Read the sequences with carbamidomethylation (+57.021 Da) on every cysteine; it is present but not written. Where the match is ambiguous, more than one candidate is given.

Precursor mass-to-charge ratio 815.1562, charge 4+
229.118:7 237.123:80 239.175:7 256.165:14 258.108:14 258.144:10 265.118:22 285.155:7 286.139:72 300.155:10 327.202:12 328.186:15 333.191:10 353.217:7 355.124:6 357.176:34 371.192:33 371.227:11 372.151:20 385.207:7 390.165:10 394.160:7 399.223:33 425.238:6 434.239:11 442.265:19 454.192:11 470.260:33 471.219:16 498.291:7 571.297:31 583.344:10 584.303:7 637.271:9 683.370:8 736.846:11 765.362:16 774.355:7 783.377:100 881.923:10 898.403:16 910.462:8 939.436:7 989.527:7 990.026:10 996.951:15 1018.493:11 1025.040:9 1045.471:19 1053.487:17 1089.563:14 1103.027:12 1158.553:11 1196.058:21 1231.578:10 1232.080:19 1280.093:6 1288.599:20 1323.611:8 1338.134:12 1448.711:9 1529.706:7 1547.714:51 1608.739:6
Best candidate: AIADVIVNAGEVIDDSKPYEIFDPDHTWK
Match confidence: near certain
Mods: none
Formula: C148H221N35O48
Calculated monoisotopic mass: 3256.5928 Da
Backbone bonds with an ion: 20 of 28
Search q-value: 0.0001
Species: Acetivibrio thermocellus
Neutral mass: 3256.596 Da
Order not shown by the fragments: A1-A3, G10-E11, S16-K17, P18-E20, P24-D25, W28-K29
Explained peaks:
229.118 7 int EV
237.123 80 n/a
239.175 7 n/a
256.165 14 b3
258.108 14 int AGE
258.144 10 n/a
265.118 22 n/a
285.155 7 int VNA
286.139 72 int ADV
300.155 10 int IAD
327.202 12 int IVN
328.186 15 int DVI
333.191 10 y2
353.217 7 n/a
355.124 6 n/a
357.176 34 int AGEV
371.192 33 b4
371.227 11 n/a
372.151 20 int NAGE
385.207 7 n/a
390.165 10 int PYE
394.160 7 n/a
399.223 33 int IADV
425.238 6 n/a
434.239 11 y3
442.265 19 a5
454.192 11 n/a
470.260 33 b5
471.219 16 n/a
498.291 7 n/a
571.297 31 y4
583.344 10 b6
584.303 7 n/a
637.271 9 int PDHTW
683.370 8 n/a
736.846 11 n/a
765.362 16 y6-H2O
774.355 7 y12²⁺
783.377 100 y6
881.923 10 y14²⁺
898.403 16 y7
910.462 8 n/a
939.436 7 y15²⁺
989.527 7 n/a
990.026 10 n/a
996.951 15 y16²⁺
1018.493 11 n/a
1025.040 9 n/a
1045.471 19 y8
1053.487 17 y17²⁺
1089.563 14 n/a
1103.027 12 y18²⁺
1158.553 11 y9
1196.058 21 y20²⁺
1231.578 10 y21²⁺
1232.080 19 y21²⁺+i
1280.093 6 y22-NH3²⁺
1288.599 20 y22²⁺
1323.611 8 n/a
1338.134 12 y23²⁺
1448.711 9 n/a
1529.706 7 y12-H2O
1547.714 51 y12
1608.739 6 n/a

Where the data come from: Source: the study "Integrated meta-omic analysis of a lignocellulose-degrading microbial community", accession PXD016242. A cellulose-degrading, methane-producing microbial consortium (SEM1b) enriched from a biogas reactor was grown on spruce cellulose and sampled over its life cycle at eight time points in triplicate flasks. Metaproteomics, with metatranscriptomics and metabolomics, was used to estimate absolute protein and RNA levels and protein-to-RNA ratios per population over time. Conditions of this sample: organism: SEM1b microbial consortium (Ruminiclostridium thermocellum, Coprothermobacter proteolyticus, Methanothermobacter thermautotrophicus and others); material: cells from culture; medium: spruce cellulose medium; time: 18 h. Enzymatic digestion was performed using trypsin. Spectra from Q Exactive, fragmentation method HCD.